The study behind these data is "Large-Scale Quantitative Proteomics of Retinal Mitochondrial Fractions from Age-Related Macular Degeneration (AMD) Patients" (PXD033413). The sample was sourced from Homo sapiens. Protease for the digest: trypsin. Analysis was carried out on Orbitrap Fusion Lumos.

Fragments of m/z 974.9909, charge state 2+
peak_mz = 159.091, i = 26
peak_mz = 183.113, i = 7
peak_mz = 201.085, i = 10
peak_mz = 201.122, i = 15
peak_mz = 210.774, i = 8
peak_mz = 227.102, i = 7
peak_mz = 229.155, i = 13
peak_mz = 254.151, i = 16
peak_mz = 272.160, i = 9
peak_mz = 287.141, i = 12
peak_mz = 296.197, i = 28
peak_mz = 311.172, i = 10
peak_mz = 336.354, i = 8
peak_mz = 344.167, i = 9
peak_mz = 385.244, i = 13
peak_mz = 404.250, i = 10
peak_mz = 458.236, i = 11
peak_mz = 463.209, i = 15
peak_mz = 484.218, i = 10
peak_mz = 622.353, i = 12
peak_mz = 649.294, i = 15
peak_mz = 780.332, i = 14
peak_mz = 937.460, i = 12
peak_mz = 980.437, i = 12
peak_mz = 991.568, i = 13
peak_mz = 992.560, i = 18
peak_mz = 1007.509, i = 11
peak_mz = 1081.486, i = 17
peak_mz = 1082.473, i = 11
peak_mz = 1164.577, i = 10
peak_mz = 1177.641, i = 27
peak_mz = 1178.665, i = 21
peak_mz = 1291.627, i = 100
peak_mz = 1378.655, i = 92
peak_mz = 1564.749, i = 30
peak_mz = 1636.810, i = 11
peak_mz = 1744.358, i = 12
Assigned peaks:
* 463.209 = y4+
* 649.294 = y5+ +W
* 780.332 = y6+ +M
* 980.437 = y8+ +SL
* 1081.486 = y9+ +T
* 1291.627 = y11+ +PI
* 1378.655 = y12+ +S
* 1564.749 = y13+ +W
* 201.122 = b2+ +IS
* 385.244 = b4+ +LA
* 183.113 = b2-H2O+
* 296.197 = b3-H2O+
* 254.151 = internal-SLA-H2O
* 272.160 = internal-SLA
* 458.236 = internal-SLAW
* 159.091 = immonium W
What it could be:
1. ISLAWSPITSLMWAC(+57.02)GR	99%
Modifications: carbamidomethylation on C15; Formula: C88H137N23O23S2; Calculated monoisotopic mass: 1947.9699 Da; Bond coverage: 9 of 16; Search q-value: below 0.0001; Protein's organism: Homo sapiens; Observed mass: 1947.967 Da; Residues whose order the peaks leave open: I1-S2, L3-A4, P7-I8, S10-L11, A14-R17